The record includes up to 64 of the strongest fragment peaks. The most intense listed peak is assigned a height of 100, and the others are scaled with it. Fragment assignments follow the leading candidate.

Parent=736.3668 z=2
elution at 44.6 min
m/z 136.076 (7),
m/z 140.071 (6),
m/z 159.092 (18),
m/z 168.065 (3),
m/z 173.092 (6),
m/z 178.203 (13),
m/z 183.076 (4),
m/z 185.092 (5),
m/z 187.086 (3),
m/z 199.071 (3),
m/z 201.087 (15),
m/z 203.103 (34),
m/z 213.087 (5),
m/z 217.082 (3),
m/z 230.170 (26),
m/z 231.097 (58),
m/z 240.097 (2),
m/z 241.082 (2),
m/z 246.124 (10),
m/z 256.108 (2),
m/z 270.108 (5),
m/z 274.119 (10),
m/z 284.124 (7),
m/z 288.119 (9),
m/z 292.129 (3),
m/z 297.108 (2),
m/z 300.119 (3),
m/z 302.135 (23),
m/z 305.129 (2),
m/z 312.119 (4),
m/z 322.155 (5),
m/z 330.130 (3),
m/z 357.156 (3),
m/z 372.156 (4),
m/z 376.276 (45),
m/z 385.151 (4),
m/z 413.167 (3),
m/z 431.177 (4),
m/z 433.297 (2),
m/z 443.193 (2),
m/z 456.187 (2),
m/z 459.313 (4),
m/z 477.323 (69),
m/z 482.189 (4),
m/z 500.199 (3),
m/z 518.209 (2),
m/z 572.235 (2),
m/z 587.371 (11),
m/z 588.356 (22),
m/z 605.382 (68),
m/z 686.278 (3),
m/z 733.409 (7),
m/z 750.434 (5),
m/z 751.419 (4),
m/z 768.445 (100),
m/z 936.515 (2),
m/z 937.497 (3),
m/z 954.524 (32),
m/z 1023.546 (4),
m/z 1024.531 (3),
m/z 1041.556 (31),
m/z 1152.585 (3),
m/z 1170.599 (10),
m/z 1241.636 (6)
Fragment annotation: 768.445 (y4), 477.323 (y2), 605.382 (y3), 231.097 (b2), 376.276 (y1), 203.103 (a2), 954.524 (y5), 1041.556 (y6), 230.170 (tag ion), 302.135 (b3), 588.356 (y3-NH3), 159.092 (imm. W), 201.087 (int EA), 587.371 (y3-H2O), 274.119 (int SW), 1170.599 (y7), 246.124 (int SW-CO), 288.119 (int AES), 284.124 (b3-H2O), 136.076 (imm. Y), 1241.636 (y8), 173.092 (int EA-CO), 270.108 (int AES-H2O), 750.434 (y4-H2O), 213.087 (b2-H2O), 751.419 (y4-NH3), 431.177 (b4), 459.313 (y2-H2O), 183.076 (int EA-H2O), 312.119 (int EAE-H2O), 1023.546 (y6-H2O), 1152.585 (y7-H2O), 500.199 (b5-H2O), 413.167 (b4-H2O), 292.129 (int YQ), 937.497 (y5-NH3), 217.082 (int ES), 1024.531 (y6-NH3), 199.071 (int ES-H2O), 330.130 (int EAE), 686.278 (b6-H2O), 256.108 (int SW-H2O), 518.209 (b5), 936.515 (y5-H2O)
Match: TEAESWYQTK[+229.1629], 99%
PTMs: a TMT 6/10/11-plex tag on K10; Elemental formula: C63[13C]4H99N14[15N]O22; Error: -0.2 ppm; Backbone bonds with an ion: 8 of 9; Order taken from the database: T1-E2

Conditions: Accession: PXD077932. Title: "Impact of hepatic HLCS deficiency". Source species: Mus musculus. The sample: run type: fraction series; material: liver; genotype: Hlcs floxed; time: 24 h fasted; tmt mix: eGFP-injected control and iCre-injected Hlcs liver knockout; fraction: 12. Proteolysis: trypsin. The peptide ions were fragmented by HCD; the mass spectrometer was Orbitrap Fusion Lumos.